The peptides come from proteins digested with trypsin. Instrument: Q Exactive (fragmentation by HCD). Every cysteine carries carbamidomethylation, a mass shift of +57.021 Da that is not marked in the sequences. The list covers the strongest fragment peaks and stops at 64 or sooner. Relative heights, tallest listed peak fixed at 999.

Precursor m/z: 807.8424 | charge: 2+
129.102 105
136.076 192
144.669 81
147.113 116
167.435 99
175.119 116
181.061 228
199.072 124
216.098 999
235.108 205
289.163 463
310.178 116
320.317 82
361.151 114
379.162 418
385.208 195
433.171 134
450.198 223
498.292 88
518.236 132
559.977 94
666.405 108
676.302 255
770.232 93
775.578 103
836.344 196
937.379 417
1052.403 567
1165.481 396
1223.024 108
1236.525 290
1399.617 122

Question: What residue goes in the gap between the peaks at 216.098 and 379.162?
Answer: That is a gap of 163.064, so it matches tyrosine (Y) (residue mass 163.063).

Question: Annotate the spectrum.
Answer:
m/z 175.119: y1 +R
m/z 289.163: y3 +GG
m/z 518.236: y6 +GGD
m/z 676.302: y8 +GT
m/z 836.344: y9 +C
m/z 937.379: y10 +T
m/z 1052.403: y11 +D
m/z 1165.481: y12 +I
m/z 1236.525: y13 +A
m/z 216.098: b2 +SQ
m/z 379.162: b3 +Y
m/z 450.198: b4 +A
m/z 199.072: b2-NH3
m/z 361.151: b3-H2O
m/z 433.171: b4-NH3
m/z 235.108: int. YA
m/z 136.076: immonium Y

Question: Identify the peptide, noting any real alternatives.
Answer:
1. SQYAIDTCGTGGDGGR (0.99)